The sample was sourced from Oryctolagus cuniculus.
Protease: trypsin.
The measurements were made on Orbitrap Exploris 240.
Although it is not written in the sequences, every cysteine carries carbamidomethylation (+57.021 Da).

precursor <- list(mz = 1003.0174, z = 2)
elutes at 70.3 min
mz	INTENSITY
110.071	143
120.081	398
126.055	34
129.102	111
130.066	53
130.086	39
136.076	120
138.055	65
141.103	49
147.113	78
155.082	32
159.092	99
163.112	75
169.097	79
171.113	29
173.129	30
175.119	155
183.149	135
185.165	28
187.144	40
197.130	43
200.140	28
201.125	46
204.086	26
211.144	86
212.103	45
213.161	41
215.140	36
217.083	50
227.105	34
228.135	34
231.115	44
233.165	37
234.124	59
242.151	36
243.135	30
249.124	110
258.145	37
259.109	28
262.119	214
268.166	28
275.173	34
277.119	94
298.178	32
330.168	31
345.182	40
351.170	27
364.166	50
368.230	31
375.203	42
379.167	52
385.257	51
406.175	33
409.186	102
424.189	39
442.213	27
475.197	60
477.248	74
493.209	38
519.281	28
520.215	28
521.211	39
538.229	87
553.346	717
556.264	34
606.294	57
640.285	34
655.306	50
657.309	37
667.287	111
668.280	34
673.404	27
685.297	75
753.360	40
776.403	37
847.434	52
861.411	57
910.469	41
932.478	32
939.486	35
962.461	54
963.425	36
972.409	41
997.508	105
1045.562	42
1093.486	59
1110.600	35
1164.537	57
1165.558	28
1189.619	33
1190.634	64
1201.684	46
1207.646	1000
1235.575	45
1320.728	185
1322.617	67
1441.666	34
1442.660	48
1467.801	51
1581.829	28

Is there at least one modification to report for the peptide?
Modifications to report: none.

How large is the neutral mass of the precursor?
2004.020 Da = 2 × (m/z − 1.00728).

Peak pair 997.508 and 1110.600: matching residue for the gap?
Gap 113.092: leucine or isoleucine (L/I), residue mass 113.084.

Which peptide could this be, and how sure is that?
EFFNFLPLSNQDPAPIR (0.99)

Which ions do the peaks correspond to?
imm F 120.081, PA-CO internal 141.103, PA internal 169.097, LS-CO internal 173.129, y1 175.119, LP-CO internal 183.149, LS internal 201.125, LP internal 211.144, FN-CO internal 234.124, a2 249.124, b2-H2O 259.109, FN internal 262.119, b2 277.119, PLS internal 298.178, y3-NH3 368.230, NFL internal 375.203, y3 385.257, b3-H2O 406.175, FFN internal 409.186, b3 424.189, b4-H2O 520.215, b4 538.229, y5 553.346, PLSNQD internal 655.306, b5-H2O 667.287, b5-NH3 668.280, b5 685.297, y8 910.469, y9 997.508, y10 1110.600, y11 1207.646, y12 1320.728, y13 1467.801, y14 1581.829

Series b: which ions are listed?
b2, b3, b4 and b5.

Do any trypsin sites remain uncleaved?
No missed sites.

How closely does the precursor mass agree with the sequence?
The expected m/z is 1003.0125, making the error +4.9 ppm.

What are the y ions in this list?
y1, y3, y5, y8, y9, y10, y11, y12, y13 and y14.